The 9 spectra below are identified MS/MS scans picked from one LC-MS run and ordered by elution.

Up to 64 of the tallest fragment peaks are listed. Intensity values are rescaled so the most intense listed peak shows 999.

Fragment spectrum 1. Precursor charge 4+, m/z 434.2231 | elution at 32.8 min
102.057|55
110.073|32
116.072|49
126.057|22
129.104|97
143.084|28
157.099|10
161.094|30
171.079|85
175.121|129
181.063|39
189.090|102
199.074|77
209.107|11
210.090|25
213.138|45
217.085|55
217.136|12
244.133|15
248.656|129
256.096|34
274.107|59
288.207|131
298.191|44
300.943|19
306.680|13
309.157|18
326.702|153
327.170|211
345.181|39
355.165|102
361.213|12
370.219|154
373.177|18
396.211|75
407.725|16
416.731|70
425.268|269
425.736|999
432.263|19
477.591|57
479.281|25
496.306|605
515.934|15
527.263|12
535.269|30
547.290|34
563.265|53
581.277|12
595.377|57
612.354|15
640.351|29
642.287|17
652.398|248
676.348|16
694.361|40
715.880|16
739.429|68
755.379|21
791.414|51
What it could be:
  STDPERGSIPFDKER [90%]
Chemical formula: C73H116N22O27
Precursor error: +14.5 ppm
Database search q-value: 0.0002
Ions assigned: y1 +R (175.121), y3 +KE (432.263), y4 +D (547.290), y5 +F (694.361), y6 +P (791.414), y6^2 (396.211), y12^2 (715.880), y12^3 (477.591), y13^3 +D (515.934), b2 +ST (189.090), y5-18 (676.348), b2-18 (171.079), a2 (161.094), E immonium (102.057)

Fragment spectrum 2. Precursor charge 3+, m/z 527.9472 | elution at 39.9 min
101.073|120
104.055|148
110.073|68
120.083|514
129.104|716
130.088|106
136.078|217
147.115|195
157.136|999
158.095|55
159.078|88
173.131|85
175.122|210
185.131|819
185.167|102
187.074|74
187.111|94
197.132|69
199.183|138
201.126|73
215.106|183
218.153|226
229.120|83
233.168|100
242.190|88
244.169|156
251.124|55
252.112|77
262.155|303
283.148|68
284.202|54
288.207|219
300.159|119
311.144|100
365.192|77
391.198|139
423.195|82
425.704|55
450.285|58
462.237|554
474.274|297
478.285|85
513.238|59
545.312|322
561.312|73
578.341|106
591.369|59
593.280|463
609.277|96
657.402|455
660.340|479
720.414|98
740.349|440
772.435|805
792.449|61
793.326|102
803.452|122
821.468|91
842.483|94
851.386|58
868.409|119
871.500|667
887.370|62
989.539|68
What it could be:
  IKLGNSTQFMAESR [99%]
Chemical formula: C67H112N20O22S
Precursor error: +13.7 ppm
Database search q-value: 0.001
Ions assigned: y1 +R (175.122), y2 +S (262.155), y3 +E (391.198), y4 +A (462.237), y5 +M (593.280), y6 +F (740.349), y7 +Q (868.409), b2 +IK (242.190), b8 (842.483), y1-17 (158.095), y7-17 (851.386), y7-18^2 (425.704), Q immonium (101.073), M immonium (104.055), F immonium (120.083)
Probable second peptide in the scan: IINHLETVDAGEIR (3+, m/z 527.29): y2 (288.207), y4 (474.274), b4 (478.285), y5 (545.312), b5 (591.369), y6 (660.340), b6 (720.414)

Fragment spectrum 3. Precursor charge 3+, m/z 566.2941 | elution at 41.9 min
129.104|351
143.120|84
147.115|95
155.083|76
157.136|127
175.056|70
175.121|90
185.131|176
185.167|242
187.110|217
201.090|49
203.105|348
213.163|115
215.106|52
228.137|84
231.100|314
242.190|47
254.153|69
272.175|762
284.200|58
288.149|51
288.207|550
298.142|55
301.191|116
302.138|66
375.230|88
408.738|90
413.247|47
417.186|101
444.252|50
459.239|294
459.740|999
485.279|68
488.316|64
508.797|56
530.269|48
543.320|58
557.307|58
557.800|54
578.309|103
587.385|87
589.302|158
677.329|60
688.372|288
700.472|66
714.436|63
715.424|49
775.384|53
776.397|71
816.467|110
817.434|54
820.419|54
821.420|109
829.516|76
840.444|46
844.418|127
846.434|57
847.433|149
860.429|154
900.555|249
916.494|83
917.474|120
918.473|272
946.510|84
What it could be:
  INAENPAFHFAPSPGK [90%]
Chemical formula: C78H113N21O22
Precursor error: +13.9 ppm
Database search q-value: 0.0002
Ions assigned: y1 +K (147.115), y3 +PG (301.191), y5 +PS (485.279), y8 +HFA (840.444), y11^2 +PAF (578.309), b2 +IN (228.137), y1-18 (129.104), y2-17 (187.110)
Probable second peptide in the scan: TEAEIVIVEK (2+, m/z 565.82): b2 (231.100), b3 (302.138), y3 (375.230), y4 (488.316), y5 (587.385), y6 (700.472), y7 (829.516), y8 (900.555)

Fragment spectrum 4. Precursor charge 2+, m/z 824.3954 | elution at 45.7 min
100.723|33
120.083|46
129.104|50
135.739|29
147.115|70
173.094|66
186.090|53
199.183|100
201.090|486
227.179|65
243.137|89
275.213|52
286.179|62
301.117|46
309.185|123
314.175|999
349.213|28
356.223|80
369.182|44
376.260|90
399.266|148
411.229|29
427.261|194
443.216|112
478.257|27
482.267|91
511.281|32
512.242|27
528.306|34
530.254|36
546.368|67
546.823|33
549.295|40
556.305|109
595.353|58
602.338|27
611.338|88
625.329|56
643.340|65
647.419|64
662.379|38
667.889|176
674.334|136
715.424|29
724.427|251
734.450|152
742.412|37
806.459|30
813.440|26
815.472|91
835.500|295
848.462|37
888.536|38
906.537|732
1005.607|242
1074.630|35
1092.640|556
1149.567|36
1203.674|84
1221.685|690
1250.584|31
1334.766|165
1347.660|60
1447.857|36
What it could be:
  GGADPTDDAWLAETTK [90%]
Chemical formula: C70H106N18O28
Precursor error: +20.5 ppm
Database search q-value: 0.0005
Ions assigned: y1 +K (147.115), y3 +TT (349.213), y4 +E (478.257), y5 +A (549.295), y6 +L (662.379), y7 +W (848.462), y10 +DDA (1149.567), y12 +PT (1347.660), y12^2 (674.334), b3 +GGA (186.090), b4 +D (301.117), y1-18 (129.104)
Probable second peptide in the scan: AELIESVATSTGLTKK (2+, m/z 824.47): b2 (201.090), y2 (275.213), b3 (314.175), y3 (376.260), b4 (427.261), y5 (546.368), b5 (556.305), b6 (643.340), y6 (647.419), y7 (734.450), b7 (742.412), y8 (835.500), y9 (906.537), y10 (1005.607), y11 (1092.640), y12 (1221.685), y13 (1334.766), y14 (1447.857)

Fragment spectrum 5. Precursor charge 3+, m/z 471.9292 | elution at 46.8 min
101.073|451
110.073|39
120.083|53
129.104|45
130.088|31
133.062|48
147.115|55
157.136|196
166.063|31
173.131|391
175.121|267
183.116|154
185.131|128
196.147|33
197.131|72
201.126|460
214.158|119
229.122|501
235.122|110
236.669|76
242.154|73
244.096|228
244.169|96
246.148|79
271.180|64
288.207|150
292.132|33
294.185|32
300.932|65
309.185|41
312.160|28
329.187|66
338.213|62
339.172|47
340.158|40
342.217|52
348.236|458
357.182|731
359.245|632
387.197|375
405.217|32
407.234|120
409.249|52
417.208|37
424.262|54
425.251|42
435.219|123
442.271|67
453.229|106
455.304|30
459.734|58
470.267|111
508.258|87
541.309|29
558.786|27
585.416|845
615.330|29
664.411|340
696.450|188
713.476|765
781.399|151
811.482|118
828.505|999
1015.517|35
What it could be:
  LALTPHPEGGFFK [90%]
Chemical formula: C68H100N16O17
Precursor error: +14.5 ppm
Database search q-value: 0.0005
Ions assigned: y1 +K (147.115), y2 +F (294.185), y7 (781.399), y8^2 +H (459.734), y9 +P (1015.517), y9^2 (508.258), y10^2 +T (558.786), y11^2 +L (615.330), b2 +LA (185.131), y1-18 (129.104), y1-17 (130.088), a2 (157.136), H immonium (110.073), F immonium (120.083)
Probable second peptide in the scan: IDQIIALR (2+, m/z 471.30): y1 (175.121), b2 (229.122), y2 (288.207), b3 (357.182), y3 (359.245), b4 (470.267), y5 (585.416), y6 (713.476), y7 (828.505)

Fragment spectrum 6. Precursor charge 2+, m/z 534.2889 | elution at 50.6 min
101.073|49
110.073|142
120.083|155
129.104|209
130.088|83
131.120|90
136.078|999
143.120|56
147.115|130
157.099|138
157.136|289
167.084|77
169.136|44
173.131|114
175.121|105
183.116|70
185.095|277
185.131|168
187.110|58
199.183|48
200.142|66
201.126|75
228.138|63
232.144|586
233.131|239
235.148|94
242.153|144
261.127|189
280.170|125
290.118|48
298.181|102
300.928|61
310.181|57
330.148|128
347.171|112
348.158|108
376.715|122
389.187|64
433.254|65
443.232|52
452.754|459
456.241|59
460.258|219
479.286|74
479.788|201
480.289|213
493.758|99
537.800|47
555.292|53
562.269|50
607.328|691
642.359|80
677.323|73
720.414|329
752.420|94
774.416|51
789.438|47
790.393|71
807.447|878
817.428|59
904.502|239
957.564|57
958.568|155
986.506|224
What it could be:
  YPSIFLDGR [99%]
Chemical formula: C50H74N12O14
Precursor error: +17.3 ppm
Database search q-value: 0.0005
Ions assigned: y1 +R (175.121), y2 +G (232.144), y3 +D (347.171), y4 +L (460.258), y5 +F (607.328), y6 +I (720.414), y7 +S (807.447), y8 +P (904.502), y8^2 (452.754), b2 +YP (261.127), b3 +S (348.158), y7-18 (789.438), b3-18 (330.148), b4-18 (443.232), a2 (233.131), internal-PS-28 (157.099), internal-PS-18 (167.084), internal-SI-28 (173.131), internal-SI-18 (183.116), internal-PS (185.095), internal-SI (201.126), internal-PSI-18 (280.170), internal-PSI (298.181), F immonium (120.083), Y immonium (136.078)

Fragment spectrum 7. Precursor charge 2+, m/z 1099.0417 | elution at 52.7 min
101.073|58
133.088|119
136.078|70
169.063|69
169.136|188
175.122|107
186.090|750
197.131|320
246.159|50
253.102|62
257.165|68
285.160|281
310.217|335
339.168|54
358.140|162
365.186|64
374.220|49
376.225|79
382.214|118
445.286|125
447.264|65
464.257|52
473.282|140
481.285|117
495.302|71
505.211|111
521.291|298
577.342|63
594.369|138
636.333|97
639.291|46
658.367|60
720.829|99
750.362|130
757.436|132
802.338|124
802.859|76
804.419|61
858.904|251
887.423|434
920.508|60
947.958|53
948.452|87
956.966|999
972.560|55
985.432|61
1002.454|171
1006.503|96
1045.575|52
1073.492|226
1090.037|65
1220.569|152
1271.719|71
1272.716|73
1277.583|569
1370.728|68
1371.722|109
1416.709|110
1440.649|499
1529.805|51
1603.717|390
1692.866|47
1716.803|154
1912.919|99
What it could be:
  ANVPVLYYGFADHNDFQAR [99%]
Chemical formula: C101H141N27O29
Precursor error: +13.6 ppm
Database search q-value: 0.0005
Ions assigned: y1 +R (175.122), y2 +A (246.159), y3 +Q (374.220), y4 +F (521.291), y6 +ND (750.362), y7 +H (887.423), y8 +D (1002.454), y9 +A (1073.492), y10 +F (1220.569), y11 +G (1277.583), y11^2 (639.291), y12 +Y (1440.649), y12^2 (720.829), y13 +Y (1603.717), y14 +L (1716.803), y14^2 (858.904), y16 +PV (1912.919), y16^2 (956.966), y17^2 +V (1006.503), b2 +AN (186.090), b3 +V (285.160), b4 +P (382.214), b5 +V (481.285), b6 +L (594.369), b7 +Y (757.436), b8 +Y (920.508), y8-17 (985.432), y16-18^2 (947.958), y16-17^2 (948.452), b2-17 (169.063), b4-17 (365.186), b5-17 (464.257), b6-17 (577.342), a3 (257.165), prec-18^2 (1090.037), internal-VP-28 (169.136), internal-VP (197.131), internal-PVL (310.217), internal-VLY (376.225), internal-PVLY (473.282), internal-NDFQ (505.211), Q immonium (101.073), Y immonium (136.078)

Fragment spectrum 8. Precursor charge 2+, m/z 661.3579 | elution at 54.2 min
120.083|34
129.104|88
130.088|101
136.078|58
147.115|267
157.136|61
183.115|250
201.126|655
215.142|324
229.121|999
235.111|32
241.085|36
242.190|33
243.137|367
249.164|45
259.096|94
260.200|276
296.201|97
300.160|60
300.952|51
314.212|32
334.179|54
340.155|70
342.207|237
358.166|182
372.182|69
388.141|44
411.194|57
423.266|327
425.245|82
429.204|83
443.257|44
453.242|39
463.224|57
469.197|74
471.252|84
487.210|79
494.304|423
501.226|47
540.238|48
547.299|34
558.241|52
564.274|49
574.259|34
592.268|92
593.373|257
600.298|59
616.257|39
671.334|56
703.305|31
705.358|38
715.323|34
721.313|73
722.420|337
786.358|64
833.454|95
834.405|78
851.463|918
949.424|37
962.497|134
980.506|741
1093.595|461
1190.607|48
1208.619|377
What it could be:
  LDLEEEVAYIK [99%]
Chemical formula: C60H96N12O21
Precursor error: +15.1 ppm
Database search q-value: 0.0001
Ions assigned: y1 +K (147.115), y2 +I (260.200), y3 +Y (423.266), y4 +A (494.304), y5 +V (593.373), y6 +E (722.420), y7 +E (851.463), y8 +E (980.506), y9 +L (1093.595), y9^2 (547.299), y10 +D (1208.619), b2 +LD (229.121), b3 +L (342.207), b4 +E (471.252), b5 +E (600.298), y1-18 (129.104), y1-17 (130.088), y2-18 (242.190), y7-18 (833.454), y8-18 (962.497), y10-18 (1190.607), b4-18 (453.242), a2 (201.126), a3 (314.212), a4 (443.257), internal-LE-28 (215.142), internal-AY (235.111), internal-EE-18 (241.085), internal-LE (243.137), internal-EE (259.096), internal-EVA (300.160), internal-VAY (334.179), internal-DLE-18 (340.155), internal-DLE (358.166), internal-LEE (372.182), internal-EEE (388.141), internal-EEVA (429.204), internal-EVAY (463.224), internal-DLEE (487.210), internal-LEEE (501.226), Y immonium (136.078)

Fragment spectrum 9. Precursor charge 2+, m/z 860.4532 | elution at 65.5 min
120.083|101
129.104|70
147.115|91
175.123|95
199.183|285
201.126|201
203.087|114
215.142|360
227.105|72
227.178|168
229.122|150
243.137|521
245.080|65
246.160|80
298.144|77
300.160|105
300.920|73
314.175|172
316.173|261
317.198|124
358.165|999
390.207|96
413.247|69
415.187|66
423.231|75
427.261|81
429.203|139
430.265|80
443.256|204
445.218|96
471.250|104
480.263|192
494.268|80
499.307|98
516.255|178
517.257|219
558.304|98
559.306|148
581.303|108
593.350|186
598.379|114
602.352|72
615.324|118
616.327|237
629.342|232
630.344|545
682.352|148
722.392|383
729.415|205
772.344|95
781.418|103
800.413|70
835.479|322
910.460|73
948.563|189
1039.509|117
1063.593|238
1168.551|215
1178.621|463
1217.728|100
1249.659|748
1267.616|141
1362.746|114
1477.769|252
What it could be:
  IEDIADDLIELYAAR [99%]
Chemical formula: C76H122N18O27
Precursor error: +11.1 ppm
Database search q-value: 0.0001
Ions assigned: y1 +R (175.123), y2 +A (246.160), y3 +A (317.198), y4 +Y (480.263), y5 +L (593.350), y6 +E (722.392), y7 +I (835.479), y8 +L (948.563), y9 +D (1063.593), y10 +D (1178.621), y11 +A (1249.659), y12 +I (1362.746), y13 +D (1477.769), b2 +IE (243.137), b3 +D (358.165), b4 +I (471.250), b7 +ADD (772.344), y10-17^2 (581.303), y11-18^2 (616.327), a2 (215.142), a4 (443.256), internal-LI-28 (199.183), internal-DI-28 (201.126), internal-LI (227.178), internal-DI (229.122), internal-ED (245.080), internal-DIA (300.160), internal-DIAD (415.187), internal-EDIA (429.203)

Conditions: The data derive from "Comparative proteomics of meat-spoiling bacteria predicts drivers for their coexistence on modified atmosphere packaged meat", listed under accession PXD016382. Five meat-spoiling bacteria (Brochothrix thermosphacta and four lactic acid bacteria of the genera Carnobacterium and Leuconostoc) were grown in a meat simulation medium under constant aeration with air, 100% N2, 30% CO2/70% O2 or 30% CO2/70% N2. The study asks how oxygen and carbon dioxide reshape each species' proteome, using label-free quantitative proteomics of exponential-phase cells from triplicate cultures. Sample details: material: bacterial cells; medium: meat simulation medium; time: exponential growth phase. Digest: trypsin. Note that the data were acquired on Q Exactive HF-X with HCD fragmentation.